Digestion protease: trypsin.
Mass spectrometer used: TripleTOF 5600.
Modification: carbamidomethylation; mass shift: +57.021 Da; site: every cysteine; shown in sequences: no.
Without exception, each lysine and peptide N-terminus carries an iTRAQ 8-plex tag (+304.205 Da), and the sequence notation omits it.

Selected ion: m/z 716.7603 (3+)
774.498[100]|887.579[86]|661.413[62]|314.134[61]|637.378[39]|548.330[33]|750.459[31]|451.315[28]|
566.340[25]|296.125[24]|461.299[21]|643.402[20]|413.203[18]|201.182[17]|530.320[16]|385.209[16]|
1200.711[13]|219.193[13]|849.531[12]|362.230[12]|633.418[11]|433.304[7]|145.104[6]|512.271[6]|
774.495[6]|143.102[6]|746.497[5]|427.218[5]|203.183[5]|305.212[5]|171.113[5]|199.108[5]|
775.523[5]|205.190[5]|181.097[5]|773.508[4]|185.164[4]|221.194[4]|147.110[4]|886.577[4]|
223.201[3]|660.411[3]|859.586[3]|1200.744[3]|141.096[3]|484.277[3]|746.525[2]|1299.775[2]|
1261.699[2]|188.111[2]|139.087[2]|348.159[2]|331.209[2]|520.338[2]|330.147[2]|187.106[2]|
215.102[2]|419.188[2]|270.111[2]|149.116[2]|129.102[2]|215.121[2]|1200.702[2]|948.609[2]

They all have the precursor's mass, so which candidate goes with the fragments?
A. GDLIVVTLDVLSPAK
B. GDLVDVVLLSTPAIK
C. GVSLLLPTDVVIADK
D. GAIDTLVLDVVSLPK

The answer is C.

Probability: 0.99
Peak assignments:
171.11  int PT-CO
181.10  int PT-H2O
187.11  int VS
199.11  int PT
215.10  int DV
305.21  whole tag
314.13  int PTD
362.23  b1
413.20  int PTDV
427.22  int LPTD
433.30  a2
451.32  y1
461.30  b2
512.27  int PTDVV
520.34  a3
530.32  b3-H2O
548.33  b3
566.34  y2
633.42  a4
637.38  y3
643.40  b4-H2O
661.41  b4
746.50  a5
750.46  y4
774.50  b5
849.53  y5
859.59  a6
887.58  b6
1200.71  b9
1299.78  b10